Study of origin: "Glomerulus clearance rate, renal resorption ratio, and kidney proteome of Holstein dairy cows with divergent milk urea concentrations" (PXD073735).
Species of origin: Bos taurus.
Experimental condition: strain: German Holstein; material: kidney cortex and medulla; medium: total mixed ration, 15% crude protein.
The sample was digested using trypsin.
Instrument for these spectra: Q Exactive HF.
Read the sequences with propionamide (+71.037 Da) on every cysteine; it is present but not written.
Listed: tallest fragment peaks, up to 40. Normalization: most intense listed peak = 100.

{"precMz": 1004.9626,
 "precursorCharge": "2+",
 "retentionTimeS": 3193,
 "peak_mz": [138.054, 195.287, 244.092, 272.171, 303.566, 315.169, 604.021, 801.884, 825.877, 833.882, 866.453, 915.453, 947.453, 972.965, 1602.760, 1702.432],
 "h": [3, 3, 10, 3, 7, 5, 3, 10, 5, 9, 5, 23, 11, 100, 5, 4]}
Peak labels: {"y2": 272.171, "y6": 866.453, "y12^2+": 833.882, "y15^2+": 947.453, "b3": 244.092, "y12-64": 1602.760, "y12-64^2+": 801.884, "y15-64^2+": 915.453, "p-64^2+": 972.965}
ID: DAGVPTYM[+15.9949]YEFQYRPR - 90%
Mods: oxidation on M8; Mass error: -2.1 ppm; Explained intensity: 86%; Bonds covered: 5 of 15; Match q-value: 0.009; Organism: Bos taurus; Neutral mass: 2007.911 Da; Stretches of unproven order: A2-G3, P5-E10, F11-R14, P15-R16